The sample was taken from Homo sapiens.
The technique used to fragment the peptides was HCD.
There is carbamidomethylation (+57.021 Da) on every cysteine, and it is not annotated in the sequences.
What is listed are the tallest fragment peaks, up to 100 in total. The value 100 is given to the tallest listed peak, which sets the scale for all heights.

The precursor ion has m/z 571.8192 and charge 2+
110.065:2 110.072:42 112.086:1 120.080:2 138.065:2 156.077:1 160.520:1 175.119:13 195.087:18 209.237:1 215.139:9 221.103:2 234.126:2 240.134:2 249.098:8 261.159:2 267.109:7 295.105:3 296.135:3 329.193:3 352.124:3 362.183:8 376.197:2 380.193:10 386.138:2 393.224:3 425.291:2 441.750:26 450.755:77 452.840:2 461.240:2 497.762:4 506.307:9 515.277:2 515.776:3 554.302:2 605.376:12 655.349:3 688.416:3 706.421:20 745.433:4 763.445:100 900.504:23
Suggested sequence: LEHGTVLFAR - 99%
PTMs: none; Formula: C52H83N15O14; Error: -0.5 ppm; Bond coverage: 8 of 9; Species: Homo sapiens; Measured neutral mass: 1141.624 Da; Stretches of unproven order: F8-A9
Ions assigned: 175.119 -> y1; 393.224 -> y3; 506.307 -> y4; 605.376 -> y5; 706.421 -> y6; 763.445 -> y7; 900.504 -> y8; 450.755 -> y8++; 515.277 -> y9++; 380.193 -> b3; 376.197 -> y3-NH3; 688.416 -> y6-H2O; 745.433 -> y7-H2O; 441.750 -> y8-H2O++; 362.183 -> b3-H2O; 215.139 -> a2; 195.087 -> HG internal; 249.098 -> EH-H2O internal; 261.159 -> LF internal; 267.109 -> EH internal; 296.135 -> HGT internal; 110.072 -> immonium H; 112.086 -> immonium R-NH3; 120.080 -> immonium F; 515.776 -> y9++ 13C